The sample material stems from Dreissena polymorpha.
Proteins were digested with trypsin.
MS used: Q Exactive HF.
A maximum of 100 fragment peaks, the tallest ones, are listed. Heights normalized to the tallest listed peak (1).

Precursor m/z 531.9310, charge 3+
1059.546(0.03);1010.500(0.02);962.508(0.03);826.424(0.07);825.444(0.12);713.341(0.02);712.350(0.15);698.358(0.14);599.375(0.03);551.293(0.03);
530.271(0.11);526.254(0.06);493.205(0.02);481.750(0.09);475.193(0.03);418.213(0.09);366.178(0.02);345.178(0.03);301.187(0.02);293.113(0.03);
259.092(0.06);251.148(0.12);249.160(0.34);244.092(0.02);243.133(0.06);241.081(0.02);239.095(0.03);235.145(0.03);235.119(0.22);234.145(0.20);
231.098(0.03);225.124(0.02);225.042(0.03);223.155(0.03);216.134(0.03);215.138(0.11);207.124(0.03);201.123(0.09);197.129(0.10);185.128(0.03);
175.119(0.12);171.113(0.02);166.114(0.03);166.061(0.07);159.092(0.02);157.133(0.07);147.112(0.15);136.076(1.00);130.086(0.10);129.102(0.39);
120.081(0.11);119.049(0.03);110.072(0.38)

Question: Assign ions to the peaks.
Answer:
147.11,y1
234.15,y2
526.25,y4
712.35,y6
481.75,y8^2
1059.55,y9
129.10,y1-H2O
130.09,y1-NH3
216.13,y2-H2O
345.18,y3-H2O
249.16,a2
201.12,int IS
207.12,int PH-CO
215.14,int IE-CO
223.16,int HI-CO
225.12,int IE-H2O
231.10,int EE-CO
235.12,int PH
241.08,int EE-H2O
243.13,int IE
251.15,int HI
259.09,int EE
293.11,int YE
493.21,int EEPH
110.07,immonium H
136.08,immonium Y

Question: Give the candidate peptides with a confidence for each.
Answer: {"YIEEPHISVYESK": "99%"}

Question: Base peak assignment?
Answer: m/z 136.076 corresponds to immonium Y, i.e. the immonium ion of tyrosine.